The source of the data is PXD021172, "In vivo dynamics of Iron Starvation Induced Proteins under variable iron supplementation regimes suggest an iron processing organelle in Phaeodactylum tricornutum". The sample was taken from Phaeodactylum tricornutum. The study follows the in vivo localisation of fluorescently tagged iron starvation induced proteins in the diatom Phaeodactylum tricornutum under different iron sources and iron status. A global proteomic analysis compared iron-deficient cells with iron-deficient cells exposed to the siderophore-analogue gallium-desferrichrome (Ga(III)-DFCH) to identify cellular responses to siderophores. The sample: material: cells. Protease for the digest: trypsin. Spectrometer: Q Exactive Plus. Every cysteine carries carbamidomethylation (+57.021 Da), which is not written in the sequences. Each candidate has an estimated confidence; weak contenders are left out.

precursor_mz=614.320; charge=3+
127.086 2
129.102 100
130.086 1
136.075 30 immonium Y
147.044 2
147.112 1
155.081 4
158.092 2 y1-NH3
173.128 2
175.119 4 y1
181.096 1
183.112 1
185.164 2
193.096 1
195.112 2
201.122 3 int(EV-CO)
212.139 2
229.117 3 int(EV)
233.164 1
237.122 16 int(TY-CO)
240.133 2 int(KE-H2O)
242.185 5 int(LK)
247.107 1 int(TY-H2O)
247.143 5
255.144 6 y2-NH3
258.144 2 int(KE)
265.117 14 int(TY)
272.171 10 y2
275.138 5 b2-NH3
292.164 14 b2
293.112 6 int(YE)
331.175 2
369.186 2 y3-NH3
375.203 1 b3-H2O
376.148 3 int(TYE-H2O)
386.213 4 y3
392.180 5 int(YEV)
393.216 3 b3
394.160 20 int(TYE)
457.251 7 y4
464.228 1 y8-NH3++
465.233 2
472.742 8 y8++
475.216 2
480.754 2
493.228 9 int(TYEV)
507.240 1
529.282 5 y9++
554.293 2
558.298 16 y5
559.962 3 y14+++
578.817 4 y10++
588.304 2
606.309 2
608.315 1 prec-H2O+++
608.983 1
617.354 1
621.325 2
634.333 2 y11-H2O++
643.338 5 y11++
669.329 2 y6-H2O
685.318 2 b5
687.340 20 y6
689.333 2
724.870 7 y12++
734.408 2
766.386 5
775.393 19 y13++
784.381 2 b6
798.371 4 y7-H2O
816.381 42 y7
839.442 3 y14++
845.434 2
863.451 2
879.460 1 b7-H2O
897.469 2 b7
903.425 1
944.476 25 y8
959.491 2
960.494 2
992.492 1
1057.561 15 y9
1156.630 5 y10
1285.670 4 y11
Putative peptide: YKTYEVLKEETANPR [99%]
Modifications: none
Formula: C82H129N21O27
Intensity explained: 70%
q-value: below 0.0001
Source protein: sulfate adenylyltransferase (PHATRDRAFT_42282, B7GA44)
Residues: 235-249
Species: Phaeodactylum tricornutum
Neutral mass: 1839.938 Da